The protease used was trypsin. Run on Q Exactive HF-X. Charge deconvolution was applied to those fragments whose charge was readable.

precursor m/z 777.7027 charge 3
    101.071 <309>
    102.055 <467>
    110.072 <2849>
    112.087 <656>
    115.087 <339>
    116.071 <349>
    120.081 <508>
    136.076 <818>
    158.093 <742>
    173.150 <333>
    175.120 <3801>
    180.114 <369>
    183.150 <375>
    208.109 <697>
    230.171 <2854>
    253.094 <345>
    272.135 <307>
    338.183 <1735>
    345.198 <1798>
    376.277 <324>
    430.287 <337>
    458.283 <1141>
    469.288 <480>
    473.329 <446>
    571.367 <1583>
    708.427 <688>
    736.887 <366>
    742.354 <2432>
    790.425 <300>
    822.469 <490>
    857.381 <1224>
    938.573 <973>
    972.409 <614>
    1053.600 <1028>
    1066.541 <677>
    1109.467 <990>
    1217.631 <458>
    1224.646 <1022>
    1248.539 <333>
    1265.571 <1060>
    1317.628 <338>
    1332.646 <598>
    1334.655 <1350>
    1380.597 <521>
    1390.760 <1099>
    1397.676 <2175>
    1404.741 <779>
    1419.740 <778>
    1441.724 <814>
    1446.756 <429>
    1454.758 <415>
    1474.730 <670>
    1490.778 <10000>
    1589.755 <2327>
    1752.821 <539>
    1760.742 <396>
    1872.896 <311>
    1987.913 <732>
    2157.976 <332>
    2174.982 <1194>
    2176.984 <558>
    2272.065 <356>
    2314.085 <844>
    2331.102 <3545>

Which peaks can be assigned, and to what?
101.071 -> immonium Q, 102.055 -> immonium E, 110.072 -> immonium H, 112.087 -> immonium R-NH3, 120.081 -> immonium F, 136.076 -> immonium Y, 158.093 -> y1-NH3, 175.120 -> y1, 230.171 -> whole tag, 345.198 -> b1, 430.287 -> a2, 458.283 -> b2, 571.367 -> b3, 708.427 -> b4, 742.354 -> y5, 822.469 -> b5, 857.381 -> y6, 972.409 -> y7, 1066.541 -> b7, 1109.467 -> y8, 1248.539 -> y9-NH3, 1265.571 -> y9, 1380.597 -> y10, 1474.730 -> b10, 1589.755 -> b11, 1752.821 -> b12, 1760.742 -> y13, 2331.102 -> parent

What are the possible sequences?
(+229.16)-DLLHNEDRHDDYFQER
ID confidence: high, 99%

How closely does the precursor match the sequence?
Taking 777.7032 as the calculated m/z, the error equals -0.7 ppm.

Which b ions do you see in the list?
b1, b2, b3, b4, b5, b7, b10, b11 and b12.